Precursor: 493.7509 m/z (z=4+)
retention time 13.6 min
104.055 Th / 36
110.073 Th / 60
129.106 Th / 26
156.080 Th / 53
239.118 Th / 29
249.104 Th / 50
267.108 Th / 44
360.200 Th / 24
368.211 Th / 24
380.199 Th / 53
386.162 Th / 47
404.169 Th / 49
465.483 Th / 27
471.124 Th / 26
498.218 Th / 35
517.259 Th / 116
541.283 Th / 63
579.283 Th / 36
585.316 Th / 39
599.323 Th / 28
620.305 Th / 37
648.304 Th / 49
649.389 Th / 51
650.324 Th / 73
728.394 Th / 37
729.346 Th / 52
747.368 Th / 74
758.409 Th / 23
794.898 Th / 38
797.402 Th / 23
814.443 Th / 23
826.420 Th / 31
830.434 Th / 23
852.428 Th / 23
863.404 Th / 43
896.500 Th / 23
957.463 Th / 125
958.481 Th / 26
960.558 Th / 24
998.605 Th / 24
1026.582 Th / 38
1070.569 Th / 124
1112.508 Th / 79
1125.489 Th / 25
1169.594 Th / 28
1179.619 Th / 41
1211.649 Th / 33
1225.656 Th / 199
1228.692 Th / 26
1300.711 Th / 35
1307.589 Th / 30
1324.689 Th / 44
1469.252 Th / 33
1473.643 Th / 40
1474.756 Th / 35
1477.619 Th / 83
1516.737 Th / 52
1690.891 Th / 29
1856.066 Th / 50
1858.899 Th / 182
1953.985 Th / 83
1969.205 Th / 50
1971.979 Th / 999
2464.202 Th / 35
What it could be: {"IHEHMVITDRIENIDH": "99%"}
PTMs: none
Calculated monoisotopic mass: 1970.9632 Da
Mass error: +5.7 ppm
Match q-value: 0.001
Source protein: Integral membrane protein 2B (ITM2B, Q9Y287)
Position in protein: 199-214
Organism: Homo sapiens
Explained peaks: M immonium = 104.055, H immonium = 110.073, y1 = 156.080, b3 = 380.199, int(HEH-H2O) = 386.162, int(HEH) = 404.169, y15++++ = 465.483, y4 = 498.218, b4 = 517.259, y15+++ = 620.305, b5 = 648.304, y12++ = 728.394, b6-H2O = 729.346, b6 = 747.368, b13++ = 794.898, y14-H2O++ = 852.428, y7 = 896.500, y9 = 1112.508, y10 = 1225.656, y11 = 1324.689, b12 = 1474.756, y15 = 1858.899, precursor = 1971.979

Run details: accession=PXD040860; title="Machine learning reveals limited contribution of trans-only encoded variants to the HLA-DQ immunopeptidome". Material from Homo sapiens was analysed. Recorded for this sample: run type: fraction series; strain: IHW09093; material: HLA-homozygous B lymphoblastoid cells; medium: RPMI with 15% fetal bovine serum and sodium pyruvate; extract: HLA-DQ-bound peptides (SPVL3 antibody affinity eluate); fraction: RP-HPLC fraction 21. Note that the peptides were measured with no protease digestion. MS used: TripleTOF 5600.